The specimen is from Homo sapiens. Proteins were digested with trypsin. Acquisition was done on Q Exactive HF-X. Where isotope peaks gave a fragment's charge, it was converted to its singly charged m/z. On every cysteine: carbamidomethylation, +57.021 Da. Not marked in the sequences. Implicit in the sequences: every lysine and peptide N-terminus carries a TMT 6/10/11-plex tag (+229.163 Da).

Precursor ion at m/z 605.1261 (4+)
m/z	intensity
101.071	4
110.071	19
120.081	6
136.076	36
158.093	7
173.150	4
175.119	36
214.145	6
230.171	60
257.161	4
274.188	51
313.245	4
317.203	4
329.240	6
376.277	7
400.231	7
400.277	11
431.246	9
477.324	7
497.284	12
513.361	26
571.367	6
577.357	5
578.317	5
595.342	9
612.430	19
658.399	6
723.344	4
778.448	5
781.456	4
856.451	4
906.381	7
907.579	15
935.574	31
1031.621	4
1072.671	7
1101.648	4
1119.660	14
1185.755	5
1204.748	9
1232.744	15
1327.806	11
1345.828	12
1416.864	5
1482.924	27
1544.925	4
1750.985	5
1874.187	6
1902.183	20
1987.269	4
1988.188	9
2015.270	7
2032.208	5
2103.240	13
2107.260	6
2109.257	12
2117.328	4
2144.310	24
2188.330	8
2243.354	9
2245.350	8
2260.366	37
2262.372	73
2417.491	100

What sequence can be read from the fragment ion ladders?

The precursor appears at m/z 605.1261 with charge 4+; its neutral mass is 2416.475 Da.

y series read C-terminus first; origin at water plus a proton (19.018):
y1 175.119: +156.101 = R
y2 274.188: +99.069 = V
y? 1072.671: +798.483 = a gap, left open
y? 1185.755: +113.084 = L/I
y? 1482.924: +297.169 = a gap, left open
y? 1987.269: +504.345 = maybe F + K(+229.16); order not shown
Intact peptide (MH+) less the final y ion: 430.21 = a gap, left open

Here is the b series, read from the N-terminus and starting from a proton (1.007):
b1 317.203: +316.196 = S with the terminal +229.16
b2 431.246: +114.043 = N
b3 578.317: +147.071 = F
b4 935.574: +357.257 = K(+229.16)
b6 1119.660: +184.086 = maybe P + S; order not shown
b7 1232.744: +113.084 = L/I
b8 1345.828: +113.084 = L/I
b9 1416.864: +71.036 = A
b10 1544.925: +128.061 = Q
b11 1902.183: +357.258 = K(+229.16)
b12 2015.270: +113.087 = L/I
b13 2144.310: +129.040 = E
Step from the final b ion to the whole peptide (MH+ - H2O): 255.16 = maybe R + V; order not shown

Together the steps give SNFK<184.086>LLAQKLEVR, with each open stretch written as its mass. Mass does not tell L from I, so L stands for either.

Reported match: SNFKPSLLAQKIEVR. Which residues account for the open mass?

184.086 = PS (calculated 184.085)
Calculated mass 2416.477 Da; observed 2416.475 Da.

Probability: 0.99
Peaks accounted for: 175.119: y(1) | 274.188: y(2) | 1072.671: y(7) | 1185.755: y(8) | 1482.924: y(11) | 1987.269: y(13) | 317.203: b(1) | 431.246: b(2) | 578.317: b(3) | 935.574: b(4) | 1119.660: b(6) | 1232.744: b(7) | 1345.828: b(8) | 1416.864: b(9) | 1544.925: b(10) | 1902.183: b(11) | 2015.270: b(12) | 2144.310: b(13) | 158.093: y(1)-NH3 | 257.161: y(2)-NH3 | 1101.648: b(6)-H2O | 1327.806: b(8)-H2O | 907.579: a(4) | 1204.748: a(7) | 1874.187: a(11) | 2417.491: precursor | 101.071: imm(Q) | 120.081: imm(F) | 230.171: intact tag